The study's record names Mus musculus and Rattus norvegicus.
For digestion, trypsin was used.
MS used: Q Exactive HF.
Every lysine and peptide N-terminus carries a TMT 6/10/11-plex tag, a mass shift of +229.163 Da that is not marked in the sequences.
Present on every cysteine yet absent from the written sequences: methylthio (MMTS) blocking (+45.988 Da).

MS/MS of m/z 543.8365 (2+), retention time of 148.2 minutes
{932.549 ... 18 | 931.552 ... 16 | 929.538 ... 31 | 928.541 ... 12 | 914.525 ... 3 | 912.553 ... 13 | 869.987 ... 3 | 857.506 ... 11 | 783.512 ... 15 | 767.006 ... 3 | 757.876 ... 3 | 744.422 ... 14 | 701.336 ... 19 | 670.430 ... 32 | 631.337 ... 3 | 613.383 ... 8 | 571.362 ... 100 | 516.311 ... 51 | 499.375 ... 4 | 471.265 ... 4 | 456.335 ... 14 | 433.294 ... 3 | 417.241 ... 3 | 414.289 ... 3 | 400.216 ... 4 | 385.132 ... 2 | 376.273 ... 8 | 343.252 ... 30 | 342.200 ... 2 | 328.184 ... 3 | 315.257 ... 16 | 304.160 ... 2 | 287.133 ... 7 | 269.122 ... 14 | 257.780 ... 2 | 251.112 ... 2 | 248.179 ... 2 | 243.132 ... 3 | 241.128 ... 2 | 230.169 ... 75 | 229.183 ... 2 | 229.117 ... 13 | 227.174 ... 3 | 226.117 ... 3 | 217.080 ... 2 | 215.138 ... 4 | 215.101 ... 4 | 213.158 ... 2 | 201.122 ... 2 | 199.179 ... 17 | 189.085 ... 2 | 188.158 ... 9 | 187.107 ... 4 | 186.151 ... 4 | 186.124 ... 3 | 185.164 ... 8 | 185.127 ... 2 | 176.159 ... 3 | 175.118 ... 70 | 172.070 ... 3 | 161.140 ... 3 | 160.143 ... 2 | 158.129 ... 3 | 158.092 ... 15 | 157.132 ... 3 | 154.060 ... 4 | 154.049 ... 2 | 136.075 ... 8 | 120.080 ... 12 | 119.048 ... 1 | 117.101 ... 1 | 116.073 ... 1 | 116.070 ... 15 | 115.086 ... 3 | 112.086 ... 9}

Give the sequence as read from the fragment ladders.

The precursor at m/z 543.8365, charge 2+, has a neutral mass of 1085.658 Da.

The y series goes from the C-terminus, and its starting value is water plus a proton (19.018):
y1 175.118: +156.100 = R
y2 304.160: +129.042 = E
y3 417.241: +113.081 = L/I
y4 516.311: +99.070 = V
y5 631.337: +115.026 = D
y6 744.422: +113.085 = L/I
Interval from the last y ion to the full peptide (MH+): 342.24 = L/I with the terminal +229.16

For the b series, read from the N-terminus and start from a proton (1.007):
b1 343.252: +342.245 = L/I with the terminal +229.16
b2 456.335: +113.083 = L/I
b3 571.362: +115.027 = D
b4 670.430: +99.068 = V
b5 783.512: +113.082 = L/I
b6 912.553: +129.041 = E
The last b ion falls 156.10 short of MH+ minus water, which corresponds to R

The peptide matched here is LIDVIER; its mass is calculated as 1085.665 Da. Telling L from I takes more than these masses.

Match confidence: 95%
Competing matches: LLDVLER [5%]
Ion assignments for the leading candidate: y1 175.12; y2 304.16; y3 417.24; y4 516.31; y5 631.34; y6 744.42; b1 343.25; b2 456.34; b3 571.36; b4 670.43; b5 783.51; b6 912.55; y1-NH3 158.09; y2-NH3 287.13; y3-NH3 400.22; a1 315.26; int VI-CO 185.16; int DV-CO 187.11; int ID-CO 201.12; int VI 213.16; int DV 215.10; int IE-CO 215.14; int ID 229.12; int IE 243.13; int IDV 328.18; int VIE 342.20; imm. R-NH3 112.09; cleaved tag 230.17